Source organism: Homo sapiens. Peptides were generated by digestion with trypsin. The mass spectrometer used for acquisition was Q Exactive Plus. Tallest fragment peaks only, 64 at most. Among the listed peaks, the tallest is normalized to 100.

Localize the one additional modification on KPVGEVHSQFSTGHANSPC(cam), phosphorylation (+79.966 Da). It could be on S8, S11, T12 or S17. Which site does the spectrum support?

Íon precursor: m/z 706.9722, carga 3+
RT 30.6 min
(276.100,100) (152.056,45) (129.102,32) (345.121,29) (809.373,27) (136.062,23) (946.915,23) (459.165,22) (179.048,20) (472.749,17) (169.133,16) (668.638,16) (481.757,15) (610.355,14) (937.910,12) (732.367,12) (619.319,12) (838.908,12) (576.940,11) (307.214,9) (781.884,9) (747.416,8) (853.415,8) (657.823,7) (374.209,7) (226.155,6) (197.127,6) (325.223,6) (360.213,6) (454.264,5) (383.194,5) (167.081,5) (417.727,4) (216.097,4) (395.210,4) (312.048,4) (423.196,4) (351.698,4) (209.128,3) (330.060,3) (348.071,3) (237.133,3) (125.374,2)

A modification at S17 accounts for b15++ at 781.884 and b16++ at 838.908, whereas one at T12 does not. S17 accounts for b15++ at 781.884 and b16++ at 838.908, which S11 cannot do. Ion evidence (b9++ at 481.757, b15++ at 781.884 and b16++ at 838.908) fits S17, not S8. Position of the modification: S17. Written out: KPVGEVHSQFSTGHANS(ph)PC(cam).

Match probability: 99%
What each peak is:
- y2, 276.10
- y3-H3PO4, 345.12
- y18-H3PO4++, 946.92
- y4-H3PO4, 459.17
- y1, 179.05
- b9-H2O++, 472.75
- internal PV-CO, 169.13
- b9++, 481.76
- b6, 610.36
- internal PVGEVH, 619.32
- b16++, 838.91
- b3-H2O, 307.21
- b15++, 781.88
- b7, 747.42
- b7++, 374.21
- b2, 226.16
- internal PV, 197.13
- b3, 325.22
- internal PVGE, 383.19
- b8++, 417.73
- internal SQ, 216.10
- internal GEVH, 423.20
- b2-NH3, 209.13
- internal VH, 237.13